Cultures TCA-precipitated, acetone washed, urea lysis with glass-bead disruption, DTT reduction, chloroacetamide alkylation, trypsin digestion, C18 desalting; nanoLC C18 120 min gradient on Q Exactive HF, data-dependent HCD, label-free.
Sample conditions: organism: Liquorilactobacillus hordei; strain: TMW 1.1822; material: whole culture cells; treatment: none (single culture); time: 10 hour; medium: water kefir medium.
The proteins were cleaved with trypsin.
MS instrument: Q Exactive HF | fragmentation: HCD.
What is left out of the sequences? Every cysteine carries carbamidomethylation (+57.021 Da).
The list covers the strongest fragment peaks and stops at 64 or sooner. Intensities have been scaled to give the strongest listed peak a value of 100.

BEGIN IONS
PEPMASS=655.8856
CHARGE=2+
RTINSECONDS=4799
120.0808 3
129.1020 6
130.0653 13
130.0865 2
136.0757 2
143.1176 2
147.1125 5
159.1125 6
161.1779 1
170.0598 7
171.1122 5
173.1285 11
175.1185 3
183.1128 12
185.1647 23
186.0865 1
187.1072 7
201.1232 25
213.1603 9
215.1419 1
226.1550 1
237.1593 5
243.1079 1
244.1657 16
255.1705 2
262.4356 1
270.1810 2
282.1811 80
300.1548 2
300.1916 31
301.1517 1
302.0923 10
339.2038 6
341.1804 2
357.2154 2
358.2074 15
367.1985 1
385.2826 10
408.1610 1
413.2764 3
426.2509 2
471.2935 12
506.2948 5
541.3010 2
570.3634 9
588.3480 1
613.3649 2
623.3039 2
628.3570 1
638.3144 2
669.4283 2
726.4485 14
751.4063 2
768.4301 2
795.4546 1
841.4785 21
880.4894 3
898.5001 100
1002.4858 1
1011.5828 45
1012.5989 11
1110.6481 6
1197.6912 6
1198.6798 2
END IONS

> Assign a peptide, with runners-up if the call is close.
ISVIGN[+0.9840]GVVLNPK
Confidence in the match: confident
Close rivals: none

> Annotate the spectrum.
y1-H2O at 129.1020 | y1-NH3 at 130.0865 | internal IG-CO at 143.1176 | y1 at 147.1125 | internal SV-CO at 159.1125 | internal IG at 171.1122 | a2 at 173.1285 | b2-H2O at 183.1128 | internal VI-CO at 185.1647 | internal SV at 187.1072 | b2 at 201.1232 | internal VI at 213.1603 | y2-H2O at 226.1550 | y2 at 244.1657 | internal VIG at 270.1810 | b3-H2O at 282.1811 | b3 at 300.1916 | y3-NH3 at 341.1804 | internal SVIG at 357.2154 | y3 at 358.2074 | a4 at 385.2826 | b4 at 413.2764 | y4 at 471.2935 | y10²⁺ at 506.2948 | y5 at 570.3634 | y6 at 669.4283 | y7 at 726.4485 | y8 at 841.4785 | y9 at 898.5001 | y10 at 1011.5828 | y11 at 1110.6481 | y12 at 1197.6912

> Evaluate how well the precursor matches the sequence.
Calculated m/z: 655.8876; error: -3.0 ppm.